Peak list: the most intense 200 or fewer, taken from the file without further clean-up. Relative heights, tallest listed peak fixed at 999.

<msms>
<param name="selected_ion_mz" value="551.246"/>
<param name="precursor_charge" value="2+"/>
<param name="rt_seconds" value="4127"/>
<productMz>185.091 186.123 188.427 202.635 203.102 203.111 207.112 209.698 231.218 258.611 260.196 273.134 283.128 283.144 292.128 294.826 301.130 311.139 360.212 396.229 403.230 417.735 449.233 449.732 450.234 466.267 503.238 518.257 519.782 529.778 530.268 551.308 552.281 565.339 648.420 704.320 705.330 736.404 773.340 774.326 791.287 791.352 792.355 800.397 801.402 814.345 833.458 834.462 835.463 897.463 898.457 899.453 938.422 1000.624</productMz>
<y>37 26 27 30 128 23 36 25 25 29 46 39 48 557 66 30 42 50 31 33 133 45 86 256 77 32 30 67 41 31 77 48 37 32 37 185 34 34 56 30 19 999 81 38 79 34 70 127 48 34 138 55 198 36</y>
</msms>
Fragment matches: a2 = 283.144 | internal FSG = 292.128 | b2 = 311.139 | y3 = 403.230 | y4 = 518.257 | y6 = 704.320 | y6 isotope = 705.330 | y7-18 = 773.340 | y7-17 = 774.326 | y7 = 791.352 | y7 isotope = 792.355 | y8 = 938.422
What it could be:
1. YFSGEDLDR [99%]
Formula: C48H68N12O18; Matched intensity: 53%; Bond coverage: 5 of 8; Protein: Partitioning protein, ParB family (CT1851, Q8KBD7); Location: 279-287; Observed mass: 1100.477 Da; Order taken from the database: G4-E5, L7-R9

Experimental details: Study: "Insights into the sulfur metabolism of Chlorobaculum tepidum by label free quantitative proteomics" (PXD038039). Organism(s): Chlorobaculum tepidum TLS. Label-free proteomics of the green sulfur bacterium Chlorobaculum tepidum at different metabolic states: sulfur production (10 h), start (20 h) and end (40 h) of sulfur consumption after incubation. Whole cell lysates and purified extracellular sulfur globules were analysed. Sample conditions: material: whole cell lysate; time: 40 hours post incubation. The protease here was trypsin. Frag. method: HCD.